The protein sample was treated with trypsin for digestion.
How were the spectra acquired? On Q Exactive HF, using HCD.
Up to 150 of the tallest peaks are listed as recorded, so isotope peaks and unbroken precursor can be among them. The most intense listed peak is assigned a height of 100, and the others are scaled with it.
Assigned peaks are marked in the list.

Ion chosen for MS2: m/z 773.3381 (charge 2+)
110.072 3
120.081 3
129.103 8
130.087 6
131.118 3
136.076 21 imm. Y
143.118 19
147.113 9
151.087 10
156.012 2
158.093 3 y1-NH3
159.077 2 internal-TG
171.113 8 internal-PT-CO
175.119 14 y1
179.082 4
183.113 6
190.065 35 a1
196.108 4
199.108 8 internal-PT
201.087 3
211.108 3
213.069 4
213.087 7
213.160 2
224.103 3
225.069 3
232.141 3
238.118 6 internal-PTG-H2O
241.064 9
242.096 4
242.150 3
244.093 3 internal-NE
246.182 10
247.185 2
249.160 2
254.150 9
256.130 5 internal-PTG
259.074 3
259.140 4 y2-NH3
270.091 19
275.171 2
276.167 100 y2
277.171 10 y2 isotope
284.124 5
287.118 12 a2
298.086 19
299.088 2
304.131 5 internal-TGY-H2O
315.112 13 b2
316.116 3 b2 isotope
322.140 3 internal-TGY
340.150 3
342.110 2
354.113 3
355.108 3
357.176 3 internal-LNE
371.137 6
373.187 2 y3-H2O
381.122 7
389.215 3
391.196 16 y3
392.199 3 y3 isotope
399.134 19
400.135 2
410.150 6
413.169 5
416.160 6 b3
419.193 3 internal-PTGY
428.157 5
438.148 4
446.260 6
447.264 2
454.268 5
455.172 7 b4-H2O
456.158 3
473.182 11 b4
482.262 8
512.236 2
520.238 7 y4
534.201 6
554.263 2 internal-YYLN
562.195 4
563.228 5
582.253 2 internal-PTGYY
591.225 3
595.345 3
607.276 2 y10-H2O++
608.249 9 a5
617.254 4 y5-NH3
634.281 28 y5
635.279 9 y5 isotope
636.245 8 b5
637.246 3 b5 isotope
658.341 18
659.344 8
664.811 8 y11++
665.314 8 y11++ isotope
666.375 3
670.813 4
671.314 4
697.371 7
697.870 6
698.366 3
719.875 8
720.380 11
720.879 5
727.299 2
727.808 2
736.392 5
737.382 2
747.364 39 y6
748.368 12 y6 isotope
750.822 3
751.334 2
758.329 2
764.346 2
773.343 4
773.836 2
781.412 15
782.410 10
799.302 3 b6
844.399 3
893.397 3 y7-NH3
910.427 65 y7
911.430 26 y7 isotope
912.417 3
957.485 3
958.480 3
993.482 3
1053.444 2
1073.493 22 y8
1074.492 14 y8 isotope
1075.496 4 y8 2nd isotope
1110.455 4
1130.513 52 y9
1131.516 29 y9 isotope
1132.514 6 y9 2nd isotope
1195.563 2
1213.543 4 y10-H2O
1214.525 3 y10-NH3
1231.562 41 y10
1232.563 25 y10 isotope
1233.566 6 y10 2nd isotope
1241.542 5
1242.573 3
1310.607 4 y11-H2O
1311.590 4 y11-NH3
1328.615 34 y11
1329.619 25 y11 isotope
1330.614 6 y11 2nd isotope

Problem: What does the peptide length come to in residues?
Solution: Number of residues: 12.

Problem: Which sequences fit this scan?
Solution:
#1 [Carbamidomethyl]-C[Carbamidomethyl]PTGYYLNEDTR (high)

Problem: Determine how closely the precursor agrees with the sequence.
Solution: The theoretical value, m/z 773.3356, yields a relative error of +3.3 ppm.

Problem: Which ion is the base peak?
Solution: m/z 276.167 is labelled y2, which refers to the last 2 residues (TR), charge 1+.

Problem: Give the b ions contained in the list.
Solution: b2, b3, b4, b5 and b6.

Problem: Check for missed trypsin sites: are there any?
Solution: Missed cleavages: none.